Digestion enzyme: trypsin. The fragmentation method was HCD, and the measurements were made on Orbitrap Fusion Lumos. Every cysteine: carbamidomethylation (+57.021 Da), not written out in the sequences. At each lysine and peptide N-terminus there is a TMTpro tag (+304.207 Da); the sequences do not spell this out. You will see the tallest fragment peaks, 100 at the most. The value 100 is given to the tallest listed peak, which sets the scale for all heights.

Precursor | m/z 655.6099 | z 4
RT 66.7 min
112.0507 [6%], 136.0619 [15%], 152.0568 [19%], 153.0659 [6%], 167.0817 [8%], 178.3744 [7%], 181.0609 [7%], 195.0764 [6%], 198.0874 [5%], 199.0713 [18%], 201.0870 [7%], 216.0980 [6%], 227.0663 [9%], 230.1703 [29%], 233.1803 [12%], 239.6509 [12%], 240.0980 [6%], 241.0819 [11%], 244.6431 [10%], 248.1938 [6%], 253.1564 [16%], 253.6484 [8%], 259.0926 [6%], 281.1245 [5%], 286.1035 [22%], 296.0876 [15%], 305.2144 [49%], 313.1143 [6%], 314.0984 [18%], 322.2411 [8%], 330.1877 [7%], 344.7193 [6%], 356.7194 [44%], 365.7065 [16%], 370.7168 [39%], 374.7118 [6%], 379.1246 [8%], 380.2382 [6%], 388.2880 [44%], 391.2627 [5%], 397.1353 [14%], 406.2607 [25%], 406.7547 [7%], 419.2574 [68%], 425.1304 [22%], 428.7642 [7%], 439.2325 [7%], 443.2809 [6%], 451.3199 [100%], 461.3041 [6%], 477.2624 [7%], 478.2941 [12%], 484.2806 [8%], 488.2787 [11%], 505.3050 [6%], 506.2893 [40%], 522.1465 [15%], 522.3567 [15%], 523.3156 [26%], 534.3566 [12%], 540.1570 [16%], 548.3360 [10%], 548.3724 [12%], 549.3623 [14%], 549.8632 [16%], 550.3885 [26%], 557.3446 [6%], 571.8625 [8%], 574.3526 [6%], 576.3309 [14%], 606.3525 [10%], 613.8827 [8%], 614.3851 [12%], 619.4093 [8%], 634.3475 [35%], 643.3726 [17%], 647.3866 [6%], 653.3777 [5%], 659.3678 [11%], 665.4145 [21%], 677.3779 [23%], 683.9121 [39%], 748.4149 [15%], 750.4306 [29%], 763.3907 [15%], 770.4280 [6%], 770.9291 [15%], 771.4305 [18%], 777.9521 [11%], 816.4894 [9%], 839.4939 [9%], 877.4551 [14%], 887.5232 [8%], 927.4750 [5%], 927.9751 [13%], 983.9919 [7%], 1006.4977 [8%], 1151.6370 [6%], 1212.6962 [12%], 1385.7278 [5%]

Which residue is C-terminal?
The residue is lysine (K).

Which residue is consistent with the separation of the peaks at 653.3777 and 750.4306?
Difference 97.0529, in line with proline (P) (residue mass 97.0528).

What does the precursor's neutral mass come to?
Using (m/z − 1.00728) × 4, the mass is 2618.410 Da.

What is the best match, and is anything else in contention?
TPAS(ph)PVQSTPSKPSDK
ID confidence: secure, 99%

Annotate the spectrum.
* 451.3199 = y1
* 653.3777 = y3
* 750.4306 = y4
* 683.9121 = y7^2
* 777.9521 = y9^2
* 406.2607 = b1
* 574.3526 = b3
* 548.3360 = y2-H2O
* 643.3726 = b4-H3PO4
* 839.4939 = b6-H3PO4
* 305.2144 = tag ion